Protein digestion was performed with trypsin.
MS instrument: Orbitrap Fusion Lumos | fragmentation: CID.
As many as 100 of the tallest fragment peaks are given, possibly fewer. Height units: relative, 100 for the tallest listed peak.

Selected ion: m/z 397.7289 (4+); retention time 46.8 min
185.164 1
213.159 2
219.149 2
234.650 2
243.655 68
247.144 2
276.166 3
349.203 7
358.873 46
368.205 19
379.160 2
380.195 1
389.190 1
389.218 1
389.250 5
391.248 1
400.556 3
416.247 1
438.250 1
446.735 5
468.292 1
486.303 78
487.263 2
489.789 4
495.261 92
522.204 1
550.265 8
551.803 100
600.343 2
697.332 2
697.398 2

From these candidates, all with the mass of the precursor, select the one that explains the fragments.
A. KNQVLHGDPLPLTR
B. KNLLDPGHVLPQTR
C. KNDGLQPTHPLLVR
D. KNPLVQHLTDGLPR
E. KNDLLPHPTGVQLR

A, which is KNQVLHGDPLPLTR. How many b and y ions match? 11 for A, 3 for B, 1 for C, 1 for D and 1 for E.

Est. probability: 99%
Fragment annotation: 185.164 -> internal VL-CO, 213.159 -> internal VL, 234.650 -> y4-H2O²⁺, 243.655 -> y4²⁺, 276.166 -> y2, 368.205 -> b10³⁺, 389.218 -> b7²⁺, 389.250 -> y3, 400.556 -> b11³⁺, 438.250 -> b12³⁺, 446.735 -> b8²⁺, 468.292 -> y4-H2O, 486.303 -> y4, 495.261 -> b9²⁺, 551.803 -> b10²⁺, 600.343 -> y11-H2O²⁺